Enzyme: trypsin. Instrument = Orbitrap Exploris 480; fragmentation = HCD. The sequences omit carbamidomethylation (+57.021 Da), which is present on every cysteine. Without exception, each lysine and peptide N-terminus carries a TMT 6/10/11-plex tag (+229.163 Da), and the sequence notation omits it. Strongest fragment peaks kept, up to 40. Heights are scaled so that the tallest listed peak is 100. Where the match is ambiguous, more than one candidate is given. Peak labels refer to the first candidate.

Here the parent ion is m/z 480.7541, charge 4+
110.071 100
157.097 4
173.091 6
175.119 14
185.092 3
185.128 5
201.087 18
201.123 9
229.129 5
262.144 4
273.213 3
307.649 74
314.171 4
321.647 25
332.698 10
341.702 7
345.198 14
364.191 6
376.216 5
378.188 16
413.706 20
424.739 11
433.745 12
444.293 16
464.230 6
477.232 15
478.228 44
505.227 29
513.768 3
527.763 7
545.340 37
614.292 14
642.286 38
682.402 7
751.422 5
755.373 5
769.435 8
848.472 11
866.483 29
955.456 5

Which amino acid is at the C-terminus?
Residue: arginine (R).

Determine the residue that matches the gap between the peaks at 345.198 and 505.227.
Here the gap is 160.029, a match for cysteine (C) with carbamidomethylation with its residue mass of 160.031.

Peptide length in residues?
It contains 15 residues.

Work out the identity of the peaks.
175.12 = y1 | 444.29 = y4 | 545.34 = y5 | 682.40 = y6 | 341.70 = y6^2 | 769.44 = y7 | 866.48 = y8 | 433.75 = y8^2 | 345.20 = b1 | 505.23 = b2 | 642.29 = b3 | 321.65 = b3^2 | 755.37 = b4 | 378.19 = b4^2 | 413.71 = b5^2 | 955.46 = b6 | 478.23 = b6^2 | 527.76 = b7^2 | 229.13 = y2-NH3 | 332.70 = y6-H2O^2 | 751.42 = y7-H2O | 376.22 = y7-H2O^2 | 848.47 = y8-H2O | 424.74 = y8-H2O^2 | 477.23 = a2 | 614.29 = a3 | 157.10 = int(PS-CO) | 173.09 = int(AQ[+0.9840]-CO) | 185.09 = int(PS) | 185.13 = int(LA) | 201.09 = int(AQ[+0.9840]) | 201.12 = int(TV) | 314.17 = int(LAQ[+0.9840]) | 110.07 = imm H

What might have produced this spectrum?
{"DCHLAQ[+0.9840]VPSHTVVAR": "99%"}

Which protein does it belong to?
Serotransferrin (TF, P02787), residues 259 to 273.

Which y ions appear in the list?
y1, y4, y5, y6, y7 and y8.